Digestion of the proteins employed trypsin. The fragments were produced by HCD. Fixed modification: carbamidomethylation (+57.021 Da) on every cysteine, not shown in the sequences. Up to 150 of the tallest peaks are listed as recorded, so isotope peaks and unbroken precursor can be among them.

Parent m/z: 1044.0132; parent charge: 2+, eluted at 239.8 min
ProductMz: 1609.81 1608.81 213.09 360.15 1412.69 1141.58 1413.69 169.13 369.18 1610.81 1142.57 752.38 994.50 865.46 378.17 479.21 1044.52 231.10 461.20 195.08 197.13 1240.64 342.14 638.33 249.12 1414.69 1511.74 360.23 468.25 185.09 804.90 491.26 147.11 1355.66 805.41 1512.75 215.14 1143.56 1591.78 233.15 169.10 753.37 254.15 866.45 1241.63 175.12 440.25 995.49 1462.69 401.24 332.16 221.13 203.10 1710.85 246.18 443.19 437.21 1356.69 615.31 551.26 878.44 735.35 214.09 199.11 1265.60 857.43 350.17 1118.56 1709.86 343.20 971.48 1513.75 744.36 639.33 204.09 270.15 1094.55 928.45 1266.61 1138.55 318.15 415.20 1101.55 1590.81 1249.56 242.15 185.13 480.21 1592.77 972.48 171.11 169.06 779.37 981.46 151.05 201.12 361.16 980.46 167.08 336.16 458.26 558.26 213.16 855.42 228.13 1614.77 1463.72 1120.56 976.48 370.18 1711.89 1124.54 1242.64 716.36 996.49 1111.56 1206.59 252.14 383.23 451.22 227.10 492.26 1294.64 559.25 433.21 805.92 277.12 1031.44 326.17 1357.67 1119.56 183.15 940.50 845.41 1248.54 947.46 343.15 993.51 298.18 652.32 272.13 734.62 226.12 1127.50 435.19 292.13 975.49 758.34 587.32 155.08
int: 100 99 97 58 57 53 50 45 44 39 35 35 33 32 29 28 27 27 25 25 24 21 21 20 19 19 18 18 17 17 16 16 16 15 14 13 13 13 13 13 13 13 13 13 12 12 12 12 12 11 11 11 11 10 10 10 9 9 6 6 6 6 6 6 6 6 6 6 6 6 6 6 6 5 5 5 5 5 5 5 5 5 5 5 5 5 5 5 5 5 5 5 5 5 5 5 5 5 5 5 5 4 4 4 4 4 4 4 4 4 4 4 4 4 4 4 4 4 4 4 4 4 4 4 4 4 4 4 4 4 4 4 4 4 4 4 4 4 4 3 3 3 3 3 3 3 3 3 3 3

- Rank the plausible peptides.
  (ac)-TSFTPVGDVFELNFMNVK (high)

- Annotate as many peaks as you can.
  y1 = 147.11, PV-CO internal = 169.13, TP-CO internal = 171.11, PV internal = 197.13, TP internal = 199.11, a2 = 203.10, b2-H2O = 213.09, b2-H2O M+1 = 214.09, FT-CO internal = 221.13, LN internal = 228.13, b2 = 231.10, y2 = 246.18, FT internal = 249.12, PVG internal = 254.15, FE internal = 277.12, TPV internal = 298.18, SFT-H2O internal = 318.15, SFT internal = 336.16, y3-NH3 = 343.20, a3 = 350.17, b3-H2O = 360.15, y3 = 360.23, b3-H2O M+1 = 361.16, PVGD internal = 369.18, PVGD internal M+1 = 370.18, b3 = 378.17, SFTP internal = 433.21, a4 = 451.22, b4-H2O = 461.20, PVGDV internal = 468.25, b4 = 479.21, b4 M+1 = 480.21, y4 = 491.26, b5-H2O = 558.26, PVGDVF internal = 615.31, y5 = 638.33, y6-NH3 = 735.35, y6 = 752.38, y14++ = 804.90, y14++ M+1 = 805.41, y14++ M+2 = 805.92, y15++ = 855.42, y7 = 865.46, b9-H2O = 928.45, y8-H2O = 976.48, y8 = 994.50, y9-NH3 = 1124.54, y9 = 1141.58, y9 M+1 = 1142.57, y10 = 1240.64, y11 = 1355.66, y12 = 1412.69, y12 M+1 = 1413.69, y12 M+2 = 1414.69, y13 = 1511.74, y13 M+1 = 1512.75, y13 M+2 = 1513.75, y14-H2O = 1590.81, y14-NH3 = 1591.78, y14-NH3 M+1 = 1592.77, y14 = 1608.81, y14 M+1 = 1609.81, y14 M+2 = 1610.81, y15 = 1709.86, y15 M+1 = 1710.85

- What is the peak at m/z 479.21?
  m/z 479.21 is b4: the first 4 residues (TSFT), charge 1+.

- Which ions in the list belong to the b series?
  b2, b3 and b4.